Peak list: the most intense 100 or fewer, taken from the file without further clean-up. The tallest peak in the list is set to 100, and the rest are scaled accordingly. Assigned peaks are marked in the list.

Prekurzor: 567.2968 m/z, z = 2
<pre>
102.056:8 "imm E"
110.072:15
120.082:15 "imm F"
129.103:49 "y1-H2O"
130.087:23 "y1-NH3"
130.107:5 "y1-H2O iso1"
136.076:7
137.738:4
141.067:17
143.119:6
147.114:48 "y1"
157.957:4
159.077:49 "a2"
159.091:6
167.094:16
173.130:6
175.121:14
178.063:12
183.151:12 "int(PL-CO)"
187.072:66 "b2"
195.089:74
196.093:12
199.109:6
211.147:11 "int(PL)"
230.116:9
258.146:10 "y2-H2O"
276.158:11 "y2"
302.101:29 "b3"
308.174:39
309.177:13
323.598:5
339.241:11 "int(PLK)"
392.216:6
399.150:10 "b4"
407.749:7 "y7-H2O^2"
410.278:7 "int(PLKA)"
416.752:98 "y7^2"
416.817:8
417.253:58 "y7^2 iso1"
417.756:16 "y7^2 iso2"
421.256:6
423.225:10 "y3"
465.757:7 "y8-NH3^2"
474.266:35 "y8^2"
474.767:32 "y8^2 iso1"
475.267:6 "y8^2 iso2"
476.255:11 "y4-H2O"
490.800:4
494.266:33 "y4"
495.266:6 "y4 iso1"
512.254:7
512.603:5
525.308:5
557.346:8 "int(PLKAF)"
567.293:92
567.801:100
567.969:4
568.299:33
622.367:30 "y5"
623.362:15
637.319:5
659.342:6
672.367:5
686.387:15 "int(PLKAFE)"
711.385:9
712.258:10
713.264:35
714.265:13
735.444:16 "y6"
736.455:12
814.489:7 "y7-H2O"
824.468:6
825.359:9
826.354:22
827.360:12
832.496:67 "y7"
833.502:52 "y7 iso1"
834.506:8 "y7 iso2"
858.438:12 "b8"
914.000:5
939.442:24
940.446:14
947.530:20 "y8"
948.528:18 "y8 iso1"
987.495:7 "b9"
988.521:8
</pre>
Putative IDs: {"GEDPLKAFEK": 0.99}
Modifications: none
Share of listed intensity explained: 56%
Cleavages seen: 8 of 9
Source protein: Small ribosomal subunit protein uS7 (rpsG, A0A4P6HMJ3)
Measured neutral mass: 1132.579 Da

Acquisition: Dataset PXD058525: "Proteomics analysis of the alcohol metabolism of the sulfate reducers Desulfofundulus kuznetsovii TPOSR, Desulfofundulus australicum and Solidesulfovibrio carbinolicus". The digest was prepared with trypsin. Setup: Orbitrap Exploris 480, HCD.